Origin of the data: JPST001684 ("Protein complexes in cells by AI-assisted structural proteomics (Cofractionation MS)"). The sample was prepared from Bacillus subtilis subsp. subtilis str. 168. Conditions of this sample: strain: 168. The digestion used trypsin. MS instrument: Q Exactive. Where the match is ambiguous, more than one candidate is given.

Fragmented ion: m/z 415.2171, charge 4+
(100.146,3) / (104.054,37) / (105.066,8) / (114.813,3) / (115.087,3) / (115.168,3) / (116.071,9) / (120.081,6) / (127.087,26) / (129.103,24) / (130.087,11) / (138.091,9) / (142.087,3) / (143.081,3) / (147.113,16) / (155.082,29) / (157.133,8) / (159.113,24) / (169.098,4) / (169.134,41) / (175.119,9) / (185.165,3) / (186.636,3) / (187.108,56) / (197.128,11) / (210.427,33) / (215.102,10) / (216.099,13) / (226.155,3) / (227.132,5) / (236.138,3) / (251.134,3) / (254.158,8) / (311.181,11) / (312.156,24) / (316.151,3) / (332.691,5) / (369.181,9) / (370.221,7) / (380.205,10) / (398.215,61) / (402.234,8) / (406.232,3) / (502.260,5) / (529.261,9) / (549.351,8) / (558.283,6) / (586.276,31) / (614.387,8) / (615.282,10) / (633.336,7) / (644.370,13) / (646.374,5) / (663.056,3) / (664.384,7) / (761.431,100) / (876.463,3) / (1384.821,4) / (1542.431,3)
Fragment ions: 147.113 is y_1 +K, 197.128 is y_3 2+ +VF, 549.351 is y_4 +R, 664.384 is y_5 +N(deam), 332.691 is y_5 2+, 761.431 is y_6 +P, 876.463 is y_7 +D, 254.158 is b_2 +RP, 311.181 is b_3 +G, 398.215 is b_4 +S, 529.261 is b_5 +M, 586.276 is b_6 +G, 129.103 is y_1-H2O, 130.087 is y_1-NH3, 380.205 is b_4-H2O, 370.221 is a_4, 558.283 is a_6, 127.087 is PG-CO internal, 155.082 is PG internal, 187.108 is VD-CO internal, 215.102 is VD internal, 312.156 is PVD internal, 104.054 is M immonium, 120.081 is F immonium
Call: RPGSMGPVDPN(deam)RVFK
ID confidence: 0.99
Share of listed intensity explained: 65%; Bond coverage: 11 of 14; Protein: Large ribosomal subunit protein uL3 (rplC, P42920); Protein positions: 142-156; Observed mass: 1656.839 Da; Order not fixed by the main ion series: R1-P2, P7-V8, V13-F14